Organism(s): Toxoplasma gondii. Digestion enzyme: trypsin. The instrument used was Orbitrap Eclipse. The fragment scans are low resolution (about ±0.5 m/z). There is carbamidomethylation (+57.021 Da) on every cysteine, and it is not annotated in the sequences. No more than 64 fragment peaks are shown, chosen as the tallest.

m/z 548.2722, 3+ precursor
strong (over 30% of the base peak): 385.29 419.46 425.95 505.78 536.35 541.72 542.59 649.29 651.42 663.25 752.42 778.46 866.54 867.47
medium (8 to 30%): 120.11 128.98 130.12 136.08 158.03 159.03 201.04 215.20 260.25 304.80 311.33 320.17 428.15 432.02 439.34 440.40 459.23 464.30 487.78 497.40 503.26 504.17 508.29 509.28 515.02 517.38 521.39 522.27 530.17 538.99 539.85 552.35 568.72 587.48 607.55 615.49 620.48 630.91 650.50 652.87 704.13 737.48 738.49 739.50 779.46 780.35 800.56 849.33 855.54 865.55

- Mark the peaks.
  {"522.27": "y4", "651.42": "y5 +E", "752.42": "y6 +T", "865.55": "y7 +L", "320.17": "b2 +YR", "536.35": "b4 +TD", "649.29": "b5 +L", "778.46": "b6 +E", "552.35": "b9-H2O²⁺", "508.29": "a4", "542.59": "precursor-H2O³⁺", "779.46": "b6 isotope"}

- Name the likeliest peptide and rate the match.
  YRTDLELTEEM(+15.99)VK (99%)

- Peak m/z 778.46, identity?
  The peak at m/z 778.46 is b6: the first 6 residues (YRTDLE), charge 1+.

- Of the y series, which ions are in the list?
  y4, y5, y6 and y7.

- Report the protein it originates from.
  Uncharacterized protein (TGME49_297810, A0A125YGW7), residues 215 to 227.

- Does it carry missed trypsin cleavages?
  1 missed, following R2.